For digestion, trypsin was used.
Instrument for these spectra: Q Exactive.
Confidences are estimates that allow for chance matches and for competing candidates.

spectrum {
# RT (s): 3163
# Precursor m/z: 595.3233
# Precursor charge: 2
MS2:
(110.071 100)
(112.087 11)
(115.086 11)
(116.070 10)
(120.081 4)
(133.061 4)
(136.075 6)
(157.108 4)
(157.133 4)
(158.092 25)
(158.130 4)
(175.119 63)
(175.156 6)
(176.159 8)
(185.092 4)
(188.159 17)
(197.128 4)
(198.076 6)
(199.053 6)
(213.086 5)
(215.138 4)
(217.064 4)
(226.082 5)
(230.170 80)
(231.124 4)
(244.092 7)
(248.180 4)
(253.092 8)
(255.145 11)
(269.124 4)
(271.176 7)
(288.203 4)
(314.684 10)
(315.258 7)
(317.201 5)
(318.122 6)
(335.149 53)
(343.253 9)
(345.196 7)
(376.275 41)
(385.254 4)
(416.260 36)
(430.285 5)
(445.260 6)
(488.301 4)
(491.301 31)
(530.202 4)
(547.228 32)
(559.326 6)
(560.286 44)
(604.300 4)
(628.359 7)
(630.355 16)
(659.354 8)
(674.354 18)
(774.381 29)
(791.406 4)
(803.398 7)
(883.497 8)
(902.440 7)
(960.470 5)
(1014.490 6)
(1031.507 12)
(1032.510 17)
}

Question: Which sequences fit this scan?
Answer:
#1 (tmt)-SQDVDQLR: 0.99

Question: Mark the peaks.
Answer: 112.09 (immonium R-17); 157.11 (y1-18); 158.09 (y1-17); 175.12 (y1); 230.17 (whole tag); 271.18 (y2-17); 288.20 (y2); 317.20 (b1); 416.26 (y3); 445.26 (b2); 560.29 (b3); 630.36 (y5); 659.35 (b4); 774.38 (b5); 902.44 (b6)